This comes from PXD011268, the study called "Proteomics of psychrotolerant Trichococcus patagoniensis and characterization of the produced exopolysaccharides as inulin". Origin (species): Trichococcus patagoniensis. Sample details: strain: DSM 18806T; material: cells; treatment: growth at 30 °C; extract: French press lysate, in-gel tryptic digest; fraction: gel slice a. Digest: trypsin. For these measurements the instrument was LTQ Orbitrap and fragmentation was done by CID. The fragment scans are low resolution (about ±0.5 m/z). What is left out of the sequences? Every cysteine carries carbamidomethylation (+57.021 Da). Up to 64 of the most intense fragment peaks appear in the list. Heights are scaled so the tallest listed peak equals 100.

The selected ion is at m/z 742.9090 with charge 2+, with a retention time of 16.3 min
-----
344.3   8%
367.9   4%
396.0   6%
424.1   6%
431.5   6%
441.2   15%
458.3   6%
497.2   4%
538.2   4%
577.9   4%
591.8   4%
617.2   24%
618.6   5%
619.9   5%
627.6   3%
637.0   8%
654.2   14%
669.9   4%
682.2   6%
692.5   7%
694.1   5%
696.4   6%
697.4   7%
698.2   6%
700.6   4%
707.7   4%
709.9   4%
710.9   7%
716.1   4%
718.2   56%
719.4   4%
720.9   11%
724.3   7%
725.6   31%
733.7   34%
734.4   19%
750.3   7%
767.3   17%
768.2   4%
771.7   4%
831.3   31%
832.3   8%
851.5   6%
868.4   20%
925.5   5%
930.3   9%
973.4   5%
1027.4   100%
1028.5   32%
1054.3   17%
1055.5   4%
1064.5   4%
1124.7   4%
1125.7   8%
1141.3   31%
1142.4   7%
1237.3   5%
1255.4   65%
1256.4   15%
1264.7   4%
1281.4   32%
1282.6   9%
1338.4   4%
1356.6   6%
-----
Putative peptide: TKNNPVLTGEAGVGK
Probability: 0.99
Modified residues: none; Mass error: +2.7 ppm; Intensity explained: 70%; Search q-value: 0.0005; From protein: ATP-dependent Clp protease ATP-binding subunit ClpE (C8U37_10190, A0A2T5IR01); Measured neutral mass: 1483.803 Da
Ion assignments: 1027.4 -> y11, 1255.4 -> y13, 718.2 -> y8, 733.7 -> precursor-H2O²⁺, 1028.5 -> y11 M+1, 1281.4 -> b13, 831.3 -> y9, 1141.3 -> y12, 617.2 -> y7, 868.4 -> b8, 767.3 -> b7, 1054.3 -> b10, 1256.4 -> y13 M+1, 441.2 -> b4-NH3, 654.2 -> b6, 930.3 -> y10, 832.3 -> y9 M+1, 637.0 -> b6-NH3, 1142.4 -> y12 M+1, 750.3 -> b7-NH3, 925.5 -> b9, 768.2 -> b7 M+1, 1055.5 -> b10 M+1, 719.4 -> y8 M+1, 1338.4 -> b14, 538.2 -> b5-NH3